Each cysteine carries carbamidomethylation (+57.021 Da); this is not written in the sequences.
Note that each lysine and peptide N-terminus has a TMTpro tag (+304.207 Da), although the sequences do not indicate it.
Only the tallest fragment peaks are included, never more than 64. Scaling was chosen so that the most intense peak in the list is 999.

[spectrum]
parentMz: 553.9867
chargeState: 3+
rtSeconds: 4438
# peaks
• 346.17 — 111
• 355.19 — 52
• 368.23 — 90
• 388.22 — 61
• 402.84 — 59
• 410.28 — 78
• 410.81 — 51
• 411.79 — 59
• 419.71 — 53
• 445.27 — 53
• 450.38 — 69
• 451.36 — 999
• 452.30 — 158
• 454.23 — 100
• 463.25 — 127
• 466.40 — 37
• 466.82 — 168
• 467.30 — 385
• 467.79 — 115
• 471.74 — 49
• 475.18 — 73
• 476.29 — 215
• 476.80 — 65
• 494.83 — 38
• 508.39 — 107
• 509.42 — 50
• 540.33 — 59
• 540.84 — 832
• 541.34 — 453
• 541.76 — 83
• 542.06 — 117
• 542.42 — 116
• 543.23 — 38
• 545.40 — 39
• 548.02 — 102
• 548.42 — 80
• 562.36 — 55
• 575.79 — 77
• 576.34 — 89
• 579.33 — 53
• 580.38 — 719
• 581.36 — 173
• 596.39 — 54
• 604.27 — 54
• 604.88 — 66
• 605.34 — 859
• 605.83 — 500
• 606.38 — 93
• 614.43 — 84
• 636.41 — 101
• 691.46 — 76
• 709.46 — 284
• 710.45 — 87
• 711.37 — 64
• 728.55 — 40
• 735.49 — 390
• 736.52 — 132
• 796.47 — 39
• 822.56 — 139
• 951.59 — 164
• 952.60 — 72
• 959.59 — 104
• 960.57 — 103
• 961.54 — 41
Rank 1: ALFVSEEEK (0.99)
Calculated mass: 1658.9376 Da
Stretches of unproven order: A1-F3
Assignments: y(3) 2+ at 355.19, b(4) 2+ at 368.23, y(4) 2+ at 419.71, y(1) at 451.36, y(1) M+1 at 452.30, y(5)-H2O 2+ at 454.23, y(5) 2+ at 463.25, b(6)-H2O 2+ at 467.30, b(6) 2+ at 476.29, b(7) 2+ at 540.84, parent-H2O 3+ at 548.02, y(2)-H2O at 562.36, y(2) at 580.38, y(2) M+1 at 581.36, b(8)-H2O 2+ at 596.39, b(8) 2+ at 605.34, b(3) at 636.41, y(3)-H2O at 691.46, y(3) at 709.46, y(3) M+1 at 710.45, b(4) at 735.49, b(4) M+1 at 736.52, b(5) at 822.56, b(6) at 951.59, b(6) M+1 at 952.60

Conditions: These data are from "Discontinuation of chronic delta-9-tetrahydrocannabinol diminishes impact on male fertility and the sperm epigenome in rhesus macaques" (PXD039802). Source species: Macaca mulatta. Conditions of this sample: run type: fraction series; material: seminal fluid; mixed conditions: pre-THC, moderate THC, heavy THC and post-discontinuation samples plus pooled reference. Digested with trypsin. Note that the instrument was Orbitrap Fusion. The fragment scans are low resolution (about ±0.5 m/z).